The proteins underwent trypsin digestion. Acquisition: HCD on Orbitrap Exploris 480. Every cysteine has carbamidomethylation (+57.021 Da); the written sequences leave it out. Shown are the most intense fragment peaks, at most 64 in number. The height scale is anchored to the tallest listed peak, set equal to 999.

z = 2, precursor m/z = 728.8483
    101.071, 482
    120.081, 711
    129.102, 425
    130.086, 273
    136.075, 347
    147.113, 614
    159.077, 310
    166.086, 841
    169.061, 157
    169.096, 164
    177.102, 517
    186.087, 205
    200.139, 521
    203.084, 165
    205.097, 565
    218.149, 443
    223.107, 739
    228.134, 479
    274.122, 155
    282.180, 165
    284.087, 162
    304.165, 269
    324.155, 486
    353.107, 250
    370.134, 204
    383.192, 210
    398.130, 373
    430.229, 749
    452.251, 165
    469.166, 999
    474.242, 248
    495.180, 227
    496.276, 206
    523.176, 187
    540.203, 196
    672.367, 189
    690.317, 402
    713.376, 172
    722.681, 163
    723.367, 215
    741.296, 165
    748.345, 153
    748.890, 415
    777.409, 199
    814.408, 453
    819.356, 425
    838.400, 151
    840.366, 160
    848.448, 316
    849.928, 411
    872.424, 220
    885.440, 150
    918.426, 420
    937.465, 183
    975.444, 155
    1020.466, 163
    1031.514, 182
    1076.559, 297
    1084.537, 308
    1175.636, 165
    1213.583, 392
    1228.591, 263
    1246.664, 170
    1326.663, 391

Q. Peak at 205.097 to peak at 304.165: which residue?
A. Gap 99.068: valine (V), residue mass 99.068.

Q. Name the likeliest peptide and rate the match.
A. GFVQCGVNTGLTGF (99%)

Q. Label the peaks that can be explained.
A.
  166.09 y(1)
  223.11 y(2)
  120.08 imm. F
  205.10 b(2)
  177.10 a(2)
  324.16 y(3)
  101.07 imm. Q
  304.17 b(3)
  748.35 b(7)

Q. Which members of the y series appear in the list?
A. y1, y2 and y3.

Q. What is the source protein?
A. General L-amino acid-binding periplasmic protein AapJ (aapJ, Q52812, Rhizobium johnstonii), residues 34 to 47 (not unique: other genes encoding it, 11).

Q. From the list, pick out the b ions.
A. b2, b3 and b7.

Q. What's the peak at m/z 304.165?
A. m/z 304.165 represents b(3), namely the first 3 residues (GFV), charge 1+.